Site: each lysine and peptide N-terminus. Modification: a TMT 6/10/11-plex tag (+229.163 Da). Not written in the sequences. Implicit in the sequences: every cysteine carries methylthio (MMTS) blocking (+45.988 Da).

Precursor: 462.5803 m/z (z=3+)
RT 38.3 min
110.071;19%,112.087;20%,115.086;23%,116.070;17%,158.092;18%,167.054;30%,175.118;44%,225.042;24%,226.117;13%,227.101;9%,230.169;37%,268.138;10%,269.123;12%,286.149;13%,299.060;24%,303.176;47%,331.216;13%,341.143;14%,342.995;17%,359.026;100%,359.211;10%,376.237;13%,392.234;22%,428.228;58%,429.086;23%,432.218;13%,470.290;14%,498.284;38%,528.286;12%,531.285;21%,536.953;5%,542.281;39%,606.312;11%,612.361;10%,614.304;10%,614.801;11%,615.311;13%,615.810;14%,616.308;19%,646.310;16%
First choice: ERPQDVEQR (99%)
Bonds covered: 7 of 8 | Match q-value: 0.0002 | Protein: RAC-alpha serine/threonine-protein kinase (Akt1, P47196) | Protein's organism: Rattus norvegicus
Annotated peaks: 112.087 is immonium R-NH3, 158.092 is y1-NH3, 175.118 is y1, 226.117 is internal PQ, 230.169 is whole tag, 286.149 is y2-NH3, 303.176 is y2, 331.216 is a1, 341.143 is internal PQD, 359.211 is b1, 428.228 is b5++, 432.218 is y3, 498.284 is b2-NH3, 531.285 is y4, 542.281 is b7++, 606.312 is b8++, 612.361 is b3, 646.310 is y5

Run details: Species in the dataset: Mus musculus and Rattus norvegicus. enzyme=trypsin. The instrument used was Q Exactive HF.